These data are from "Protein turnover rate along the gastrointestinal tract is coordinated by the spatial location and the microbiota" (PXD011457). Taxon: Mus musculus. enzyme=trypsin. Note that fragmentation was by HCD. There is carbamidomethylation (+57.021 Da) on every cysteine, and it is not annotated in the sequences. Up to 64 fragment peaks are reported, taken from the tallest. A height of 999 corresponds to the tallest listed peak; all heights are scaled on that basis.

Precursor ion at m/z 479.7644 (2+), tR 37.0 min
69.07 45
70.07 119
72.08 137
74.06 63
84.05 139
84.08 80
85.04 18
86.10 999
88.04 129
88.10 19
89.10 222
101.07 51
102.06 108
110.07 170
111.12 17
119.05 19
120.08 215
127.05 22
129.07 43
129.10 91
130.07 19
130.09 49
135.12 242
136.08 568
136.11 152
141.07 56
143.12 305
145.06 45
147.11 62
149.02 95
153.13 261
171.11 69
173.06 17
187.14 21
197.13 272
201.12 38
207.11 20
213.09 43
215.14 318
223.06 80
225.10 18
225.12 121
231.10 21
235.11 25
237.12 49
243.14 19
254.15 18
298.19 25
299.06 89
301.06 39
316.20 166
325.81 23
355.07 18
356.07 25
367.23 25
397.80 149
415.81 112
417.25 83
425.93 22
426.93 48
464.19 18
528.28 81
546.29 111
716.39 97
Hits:
* ELGIETYK(+6.02) (confidence 80%)
* ELGLETYK(+6.02) (confidence 15%)
Precursor neutral mass: 957.514 Da
Fragment matches for the leading candidate:
imm(T)	74.06
imm(E-H2O)	84.05
imm(L/I)	86.10
a(1)	102.06
y(1)-H2O	135.12
imm(Y)	136.08
y(1)-NH3	136.11
internal LG-CO	143.12
y(1)	153.13
internal LG	171.11
internal ET-H2O	213.09
a(2)	215.14
b(2)-H2O	225.12
internal ET	231.10
b(2)	243.14
y(2)-H2O	298.19
y(2)	316.20
y(3)	417.25
y(4)-H2O	528.28
y(4)	546.29
y(6)	716.39